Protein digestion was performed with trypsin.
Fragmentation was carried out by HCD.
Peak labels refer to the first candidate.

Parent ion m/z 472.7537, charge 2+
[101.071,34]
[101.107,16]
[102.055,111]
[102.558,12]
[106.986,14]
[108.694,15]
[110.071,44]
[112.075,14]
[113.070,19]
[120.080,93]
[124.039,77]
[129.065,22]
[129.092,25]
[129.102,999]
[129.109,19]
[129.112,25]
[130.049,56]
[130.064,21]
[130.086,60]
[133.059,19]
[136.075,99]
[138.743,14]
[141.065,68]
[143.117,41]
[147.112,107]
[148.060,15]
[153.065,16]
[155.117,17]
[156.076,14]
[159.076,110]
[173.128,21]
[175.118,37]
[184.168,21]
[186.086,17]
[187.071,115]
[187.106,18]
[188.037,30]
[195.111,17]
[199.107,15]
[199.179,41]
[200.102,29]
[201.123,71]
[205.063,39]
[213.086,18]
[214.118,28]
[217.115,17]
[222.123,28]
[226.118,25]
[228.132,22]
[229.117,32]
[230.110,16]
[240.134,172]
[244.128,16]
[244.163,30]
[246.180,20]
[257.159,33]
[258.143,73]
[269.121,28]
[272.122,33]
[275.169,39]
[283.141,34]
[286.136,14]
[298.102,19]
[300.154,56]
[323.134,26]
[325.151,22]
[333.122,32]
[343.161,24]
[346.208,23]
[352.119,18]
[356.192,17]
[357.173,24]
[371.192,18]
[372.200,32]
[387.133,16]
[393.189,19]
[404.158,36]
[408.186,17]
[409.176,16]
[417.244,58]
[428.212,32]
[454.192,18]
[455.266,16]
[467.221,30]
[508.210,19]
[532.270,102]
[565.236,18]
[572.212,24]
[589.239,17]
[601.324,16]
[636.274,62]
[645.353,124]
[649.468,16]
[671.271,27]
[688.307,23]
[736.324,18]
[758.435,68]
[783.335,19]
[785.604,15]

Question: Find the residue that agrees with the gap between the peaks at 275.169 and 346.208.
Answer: Spacing 71.039 -> alanine (A), residue mass 71.037.

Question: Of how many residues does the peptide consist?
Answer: Peptide length = 9 residues.

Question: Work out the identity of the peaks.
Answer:
* 129.102 = y(1)-H2O+
* 645.353 = y(6)+
* 187.071 = b(2)+
* 102.055 = imm. E
* 159.076 = a(2)+
* 147.112 = y(1)+
* 532.270 = y(5)+
* 258.143 = y(2)-NH3+
* 758.435 = y(7)+
* 130.086 = y(1)-NH3+
* 417.244 = y(4)+
* 300.154 = b(3)+
* 275.169 = y(2)+
* 101.071 = imm. Q
* 257.159 = y(2)-H2O+
* 346.208 = y(3)+
* 371.192 = internal-LDAA
* 101.107 = imm. K

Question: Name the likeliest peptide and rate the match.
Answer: GELLDAAQK
Match confidence: high

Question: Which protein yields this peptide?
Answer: HTH-type transcriptional repressor KstR2 (kstR2_2, A0A4P6M4E3), residues 12 to 20 (other genes whose proteins hold it: 1).

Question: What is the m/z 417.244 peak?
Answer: That peak, m/z 417.244, is y(4)+: the last 4 residues (AAQK), charge 1+.

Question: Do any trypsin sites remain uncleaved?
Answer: No site was missed.

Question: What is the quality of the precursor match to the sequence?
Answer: Theory gives m/z 472.7560; the error is then -4.9 ppm.